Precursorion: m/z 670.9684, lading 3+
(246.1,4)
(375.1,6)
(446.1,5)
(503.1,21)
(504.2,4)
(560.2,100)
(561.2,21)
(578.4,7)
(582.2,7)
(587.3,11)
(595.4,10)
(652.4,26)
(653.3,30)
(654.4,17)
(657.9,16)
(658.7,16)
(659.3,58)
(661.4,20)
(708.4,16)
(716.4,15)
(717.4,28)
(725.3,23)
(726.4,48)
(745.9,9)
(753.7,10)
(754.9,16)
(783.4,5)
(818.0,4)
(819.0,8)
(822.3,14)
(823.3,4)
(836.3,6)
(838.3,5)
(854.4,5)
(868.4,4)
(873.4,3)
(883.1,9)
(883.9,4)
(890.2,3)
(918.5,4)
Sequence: EEINM[+15.9949]EQNHSETMFKK
ID confidence: 40%
Runners-up: GTEM[+31.9898]C[+57.0215]PKSEDVWLEAAR (prob. 10%); anything else (prob. 50%)
Another sequence also explains some of the peaks.
Ions assigned for the first candidate: {"b8(2+)": 503.1, "y6": 783.4, "b7-17": 873.4, "b7": 890.2}

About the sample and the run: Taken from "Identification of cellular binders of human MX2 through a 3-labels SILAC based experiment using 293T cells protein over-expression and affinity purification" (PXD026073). The biological material was derived from Homo sapiens. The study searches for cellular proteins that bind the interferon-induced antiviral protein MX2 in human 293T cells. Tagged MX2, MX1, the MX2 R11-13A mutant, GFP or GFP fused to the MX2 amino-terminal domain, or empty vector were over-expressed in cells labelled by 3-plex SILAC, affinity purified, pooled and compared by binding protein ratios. Peptides were generated by digestion with trypsin. Spectra were acquired on LTQ Orbitrap Velos. MS2 resolution: low (0.5 m/z tolerance).